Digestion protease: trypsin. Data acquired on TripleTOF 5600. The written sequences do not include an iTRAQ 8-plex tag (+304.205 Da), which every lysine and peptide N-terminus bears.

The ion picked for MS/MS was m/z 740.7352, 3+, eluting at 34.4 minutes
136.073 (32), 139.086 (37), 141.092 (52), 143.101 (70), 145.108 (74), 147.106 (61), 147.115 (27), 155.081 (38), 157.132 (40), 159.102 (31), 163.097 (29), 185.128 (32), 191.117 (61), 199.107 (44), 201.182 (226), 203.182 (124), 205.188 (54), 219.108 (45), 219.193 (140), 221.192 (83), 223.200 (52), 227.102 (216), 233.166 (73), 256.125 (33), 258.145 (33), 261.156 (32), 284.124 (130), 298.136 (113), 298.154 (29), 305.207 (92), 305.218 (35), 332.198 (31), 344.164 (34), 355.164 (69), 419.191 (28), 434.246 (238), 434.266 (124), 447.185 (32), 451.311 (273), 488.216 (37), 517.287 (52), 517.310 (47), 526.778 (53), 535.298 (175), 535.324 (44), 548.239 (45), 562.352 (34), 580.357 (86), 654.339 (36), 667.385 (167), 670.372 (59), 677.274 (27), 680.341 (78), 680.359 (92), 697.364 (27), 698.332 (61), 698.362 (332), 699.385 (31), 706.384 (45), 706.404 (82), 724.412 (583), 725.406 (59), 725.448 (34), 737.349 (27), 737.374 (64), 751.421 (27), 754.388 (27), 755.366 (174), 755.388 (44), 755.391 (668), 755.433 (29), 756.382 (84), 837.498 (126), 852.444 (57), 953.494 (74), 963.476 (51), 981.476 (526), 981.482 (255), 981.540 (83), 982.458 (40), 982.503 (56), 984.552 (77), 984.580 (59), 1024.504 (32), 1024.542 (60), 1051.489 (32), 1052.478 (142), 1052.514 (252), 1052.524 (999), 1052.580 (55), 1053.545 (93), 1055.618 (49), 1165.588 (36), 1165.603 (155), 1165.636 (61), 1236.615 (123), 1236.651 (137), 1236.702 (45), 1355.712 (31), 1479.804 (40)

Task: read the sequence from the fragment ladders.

With a charge of 3+, the precursor at m/z 740.7352 amounts to 2219.184 Da as a neutral molecule.

We read the y series from the C-terminus, starting from water plus a proton (19.018):
y1 451.311: +432.293 = K(+304.21)
y2 580.357: +129.046 = E
y3 667.385: +87.028 = S
y4 724.412: +57.027 = G
y5 837.498: +113.086 = L/I
y6 984.580: +147.082 = F
y7 1055.618: +71.038 = A
Remaining mass between the last y ion and MH+: 1164.57 = an open gap

Take a proton (1.007) as the start and read the b series from the N-terminus:
b2 535.298: +534.291 = possibly E + T, after taking off the terminal +304.21
b3 698.362: +163.064 = Y
b4 755.388: +57.026 = G
b5 852.444: +97.056 = P
b6 981.482: +129.038 = E
b7 1052.524: +71.042 = A
b8 1165.603: +113.079 = L/I
b9 1236.651: +71.048 = A

Combined: <534.291>YGPEALAFLGSEK. These steps give only the mass of each gap. I and L are not distinguished.

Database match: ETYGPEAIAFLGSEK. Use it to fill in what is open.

- [iTRAQ8plex]-ET: calculated 534.296, observed 534.291
Peptide mass: 2219.194 Da (calculated).

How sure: 99%
Peak assignments:
1052.524,b7
724.412,y4
698.362,b3
451.311,y1
981.482,b6
535.298,b2
667.385,y3
1165.603,b8
1236.651,b9
284.124,int. GPE
837.498,y5
680.359,b3-18
580.357,y2
706.404,y4-18
737.374,b4-18
670.372,a3
984.580,y6
852.444,b5
517.287,b2-18
963.476,b6-18
1055.618,y7
755.388,b4
562.352,y2-18
258.145,int. LGS
136.073,imm Y
447.185,int. YGPE
332.198,int. IAF
419.191,int. TYGP